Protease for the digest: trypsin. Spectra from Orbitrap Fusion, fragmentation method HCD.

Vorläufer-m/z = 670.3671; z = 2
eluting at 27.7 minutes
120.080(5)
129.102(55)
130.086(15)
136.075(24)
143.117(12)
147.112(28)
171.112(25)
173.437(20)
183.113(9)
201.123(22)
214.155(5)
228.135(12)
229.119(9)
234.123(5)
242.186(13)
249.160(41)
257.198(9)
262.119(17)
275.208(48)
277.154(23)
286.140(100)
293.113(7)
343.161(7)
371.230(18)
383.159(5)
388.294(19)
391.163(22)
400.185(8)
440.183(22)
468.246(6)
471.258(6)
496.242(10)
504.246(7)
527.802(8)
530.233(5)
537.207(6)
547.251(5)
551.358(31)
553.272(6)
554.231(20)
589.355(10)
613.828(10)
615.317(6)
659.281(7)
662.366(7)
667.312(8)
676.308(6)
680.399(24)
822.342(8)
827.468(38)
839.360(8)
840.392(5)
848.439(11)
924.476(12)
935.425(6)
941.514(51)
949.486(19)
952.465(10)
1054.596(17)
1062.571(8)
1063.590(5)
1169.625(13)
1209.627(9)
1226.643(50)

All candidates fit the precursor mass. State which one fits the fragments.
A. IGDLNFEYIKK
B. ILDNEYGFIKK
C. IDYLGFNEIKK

Option A.

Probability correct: 0.99
What each peak is:
m/z 120.080: imm F
m/z 129.102: y1-H2O
m/z 130.086: y1-NH3
m/z 136.075: imm Y
m/z 143.117: a2
m/z 147.112: y1
m/z 171.112: b2
m/z 201.123: int DL-CO
m/z 228.135: int LN
m/z 229.119: int DL
m/z 234.123: int NF-CO
m/z 242.186: int IK
m/z 249.160: int YI-CO
m/z 257.198: y2-H2O
m/z 262.119: int NF
m/z 275.208: y2
m/z 277.154: int YI
m/z 286.140: b3
m/z 293.113: int EY
m/z 343.161: int DLN
m/z 388.294: y3
m/z 391.163: int NFE
m/z 400.185: int GDLN
m/z 440.183: int FEY
m/z 471.258: y7++
m/z 496.242: b5-NH3
m/z 504.246: int LNFE
m/z 527.802: y8++
m/z 551.358: y4
m/z 613.828: y10++
m/z 680.399: y5
m/z 827.468: y6
m/z 924.476: y7-NH3
m/z 935.425: b8-NH3
m/z 941.514: y7
m/z 1054.596: y8
m/z 1169.625: y9
m/z 1209.627: y10-NH3
m/z 1226.643: y10